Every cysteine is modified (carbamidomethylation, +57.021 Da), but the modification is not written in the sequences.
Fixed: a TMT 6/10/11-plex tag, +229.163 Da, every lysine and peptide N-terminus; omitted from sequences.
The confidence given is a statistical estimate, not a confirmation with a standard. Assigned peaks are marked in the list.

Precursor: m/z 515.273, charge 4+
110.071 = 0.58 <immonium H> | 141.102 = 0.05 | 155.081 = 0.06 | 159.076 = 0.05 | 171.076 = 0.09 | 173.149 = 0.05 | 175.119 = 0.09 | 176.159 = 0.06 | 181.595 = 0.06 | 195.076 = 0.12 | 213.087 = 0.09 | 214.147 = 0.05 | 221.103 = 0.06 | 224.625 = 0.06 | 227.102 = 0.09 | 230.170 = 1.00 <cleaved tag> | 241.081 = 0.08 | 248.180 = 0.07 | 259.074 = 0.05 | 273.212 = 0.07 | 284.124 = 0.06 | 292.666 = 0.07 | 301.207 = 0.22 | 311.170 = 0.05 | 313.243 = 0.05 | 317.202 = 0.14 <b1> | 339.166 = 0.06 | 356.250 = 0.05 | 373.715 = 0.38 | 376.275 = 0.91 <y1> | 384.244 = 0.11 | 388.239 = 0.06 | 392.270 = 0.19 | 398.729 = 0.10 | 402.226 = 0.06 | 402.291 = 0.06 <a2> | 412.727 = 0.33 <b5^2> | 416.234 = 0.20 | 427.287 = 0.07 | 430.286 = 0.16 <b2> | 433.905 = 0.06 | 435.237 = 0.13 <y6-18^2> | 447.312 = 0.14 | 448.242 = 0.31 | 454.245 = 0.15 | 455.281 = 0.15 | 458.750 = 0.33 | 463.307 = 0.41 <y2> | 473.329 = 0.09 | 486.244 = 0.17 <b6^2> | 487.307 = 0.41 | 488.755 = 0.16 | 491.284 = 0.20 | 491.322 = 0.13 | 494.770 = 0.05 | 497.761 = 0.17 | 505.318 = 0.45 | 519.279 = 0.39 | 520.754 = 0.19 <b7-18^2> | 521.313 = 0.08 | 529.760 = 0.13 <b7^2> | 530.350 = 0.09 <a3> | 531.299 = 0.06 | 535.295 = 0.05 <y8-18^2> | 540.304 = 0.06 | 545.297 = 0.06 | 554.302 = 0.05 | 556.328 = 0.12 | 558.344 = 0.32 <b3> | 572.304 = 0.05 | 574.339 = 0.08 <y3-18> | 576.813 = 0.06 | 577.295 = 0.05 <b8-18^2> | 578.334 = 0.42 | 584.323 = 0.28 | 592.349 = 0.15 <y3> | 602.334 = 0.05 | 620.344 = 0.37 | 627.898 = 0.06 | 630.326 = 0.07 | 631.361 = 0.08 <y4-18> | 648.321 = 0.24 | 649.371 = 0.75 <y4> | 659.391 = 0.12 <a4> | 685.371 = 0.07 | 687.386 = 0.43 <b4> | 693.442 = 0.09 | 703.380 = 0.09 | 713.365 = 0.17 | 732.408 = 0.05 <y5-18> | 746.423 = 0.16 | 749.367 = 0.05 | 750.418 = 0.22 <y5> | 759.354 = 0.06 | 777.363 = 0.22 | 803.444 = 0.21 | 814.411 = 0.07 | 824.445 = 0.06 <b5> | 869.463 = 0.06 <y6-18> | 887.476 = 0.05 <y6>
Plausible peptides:
* SLQEHM(+15.99)SIHTGESK | 99%
Modifications: oxidation on M6; Formula: C81[13C]8H146N22[15N]2O29S; Matched intensity: 42%; Cleavages seen: 13 of 13; Observed mass: 2057.063 Da; Order not shown by the fragments: none

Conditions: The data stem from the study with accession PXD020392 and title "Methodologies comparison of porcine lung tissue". Source organism: Sus scrofa domesticus. The sample: material: lung tissue; tmt mix: control and hydrogen sulfide inhalation lung samples; fraction: fraction 4. The digestion used trypsin. Note that the data were acquired on Orbitrap Fusion Lumos with HCD fragmentation.